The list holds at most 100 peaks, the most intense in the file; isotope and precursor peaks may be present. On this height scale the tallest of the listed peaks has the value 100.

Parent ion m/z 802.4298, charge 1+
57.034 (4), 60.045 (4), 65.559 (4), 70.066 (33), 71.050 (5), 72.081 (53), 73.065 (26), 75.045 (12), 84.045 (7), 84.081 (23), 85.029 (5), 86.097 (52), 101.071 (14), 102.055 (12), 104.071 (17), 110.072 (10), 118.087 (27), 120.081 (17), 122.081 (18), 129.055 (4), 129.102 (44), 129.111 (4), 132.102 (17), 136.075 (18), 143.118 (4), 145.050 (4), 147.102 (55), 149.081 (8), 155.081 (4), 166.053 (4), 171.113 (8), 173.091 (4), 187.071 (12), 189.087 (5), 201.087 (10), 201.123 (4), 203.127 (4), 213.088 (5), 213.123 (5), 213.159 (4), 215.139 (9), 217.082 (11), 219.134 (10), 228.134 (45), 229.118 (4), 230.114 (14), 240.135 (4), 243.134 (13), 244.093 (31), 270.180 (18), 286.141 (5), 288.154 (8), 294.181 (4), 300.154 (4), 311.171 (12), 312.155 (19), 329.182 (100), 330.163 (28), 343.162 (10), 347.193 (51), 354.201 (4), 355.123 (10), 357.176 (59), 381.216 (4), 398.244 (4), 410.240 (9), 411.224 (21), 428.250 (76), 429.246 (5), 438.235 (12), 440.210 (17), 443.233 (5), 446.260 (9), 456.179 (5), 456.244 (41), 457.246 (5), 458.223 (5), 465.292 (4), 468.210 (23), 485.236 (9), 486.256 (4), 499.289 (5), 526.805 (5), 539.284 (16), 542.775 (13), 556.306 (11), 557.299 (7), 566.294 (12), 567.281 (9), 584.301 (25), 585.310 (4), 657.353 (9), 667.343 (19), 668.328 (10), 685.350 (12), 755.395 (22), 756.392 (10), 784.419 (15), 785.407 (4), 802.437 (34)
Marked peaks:
- y1, 118.087
- y2, 219.134
- y3, 347.193
- y4, 446.260
- b2, 187.071
- b3, 244.093
- b4, 357.176
- b5, 456.244
- b6, 584.301
- b7, 685.350
- y2-18, 201.123
- y3-18, 329.182
- y4-18, 428.250
- b5-18, 438.235
- b6-18, 566.294
- b6-17, 567.281
- b7-18, 667.343
- b7-17, 668.328
- a6, 556.306
- a7, 657.353
- parent-18, 784.419
- parent-17, 785.407
- GLV internal, 270.180
- EGL internal, 300.154
- immonium V, 72.081
- immonium E-18, 84.045
- immonium L/I, 86.097
- immonium Q, 101.071
- immonium E, 102.055
- b5 M+1, 457.246
Proposed peptide: GEGLVQTV
Probability correct: 55%
Lower-ranked matches: LDQVQTV, 40%

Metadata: The material is from Homo sapiens. Sample conditions: strain: HMy2.C1R transfected with HLA-B*40:02; material: B lymphoblastoid cells; extract: HLA class I-bound peptides (W6/32 immunoaffinity, acid elution). A protease was not used on the sample before the peptides were measured. MS instrument: Q Exactive | fragmentation: HCD.